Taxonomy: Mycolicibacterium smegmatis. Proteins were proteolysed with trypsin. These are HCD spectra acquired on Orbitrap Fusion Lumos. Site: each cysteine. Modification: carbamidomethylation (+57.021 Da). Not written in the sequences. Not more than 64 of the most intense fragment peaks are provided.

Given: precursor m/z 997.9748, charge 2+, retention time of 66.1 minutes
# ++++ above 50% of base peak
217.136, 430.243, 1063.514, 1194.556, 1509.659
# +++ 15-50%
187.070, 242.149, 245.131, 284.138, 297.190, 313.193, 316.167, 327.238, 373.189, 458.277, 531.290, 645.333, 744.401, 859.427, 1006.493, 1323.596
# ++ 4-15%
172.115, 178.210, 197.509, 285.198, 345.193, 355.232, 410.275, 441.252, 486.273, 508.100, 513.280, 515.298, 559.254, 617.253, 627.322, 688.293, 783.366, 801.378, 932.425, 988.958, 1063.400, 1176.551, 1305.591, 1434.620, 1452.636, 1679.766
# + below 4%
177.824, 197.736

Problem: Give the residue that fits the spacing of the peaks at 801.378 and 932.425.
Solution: The interval measures 131.047 and matches methionine (M), residue mass 131.040.

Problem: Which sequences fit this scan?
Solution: MLAGLGEEMGFDVNTPWK
ID confidence: 0.99
Alternative assignments: none close

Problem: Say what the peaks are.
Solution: 1063.514 [y9]; 430.243 [y3]; 217.136 [a2]; 1509.659 [y13]; 1194.556 [y10]; 373.189 [b4]; 245.131 [b2]; 859.427 [y7]; 458.277 [a5]; 1323.596 [y11]; 744.401 [y6]; 645.333 [y5]; 242.149 [internal-LAG]; 284.138 [internal-PW]; 531.290 [y4]; 1006.493 [y8]; 316.167 [b3]; 187.070 [internal-GE]; 345.193 [a4]; 1452.636 [y12]; 801.378 [b8]; 486.273 [b5]; 355.232 [internal-LAGL]; 783.366 [b8-H2O]; 1679.766 [y15]; 1305.591 [y11-H2O]; 988.958 [precursor-H2O 2+]; 627.322 [y5-H2O]; 1434.620 [y12-H2O]; 513.280 [y4-H2O]; 932.425 [b9]; 1176.551 [y10-H2O]

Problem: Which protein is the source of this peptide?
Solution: UvrABC system protein A (uvrA, A0QYW4), residues 327 to 344.

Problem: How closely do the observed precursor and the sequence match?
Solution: Error in ppm: +3.6 (calculated m/z 997.9712).